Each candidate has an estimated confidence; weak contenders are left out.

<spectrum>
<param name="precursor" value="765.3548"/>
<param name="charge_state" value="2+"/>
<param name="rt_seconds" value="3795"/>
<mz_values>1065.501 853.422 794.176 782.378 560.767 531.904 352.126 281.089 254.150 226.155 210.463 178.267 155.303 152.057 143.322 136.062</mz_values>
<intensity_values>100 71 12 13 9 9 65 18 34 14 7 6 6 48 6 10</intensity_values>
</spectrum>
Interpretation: S[+79.9663]LAIPDAPAFYER (confidence 90%)
Elemental formula: C67H101N16O23P; Mass error: -0.8 ppm; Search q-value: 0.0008; From protein: Endosome-associated-trafficking regulator 1 (ENTR1, Q96C92); Neutral mass: 1528.695 Da
Matched peaks: [(782.378, "y_6"), (853.422, "y_7"), (1065.501, "y_9"), (281.089, "b_2"), (352.126, "b_3"), (254.150, "b_3-H3PO4")]

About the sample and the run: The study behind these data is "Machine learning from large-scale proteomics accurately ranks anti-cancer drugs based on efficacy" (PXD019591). In terms of species, the sample is from Homo sapiens. Sample conditions: material: cancer cell line. Digest: trypsin. Spectra from Q Exactive Plus.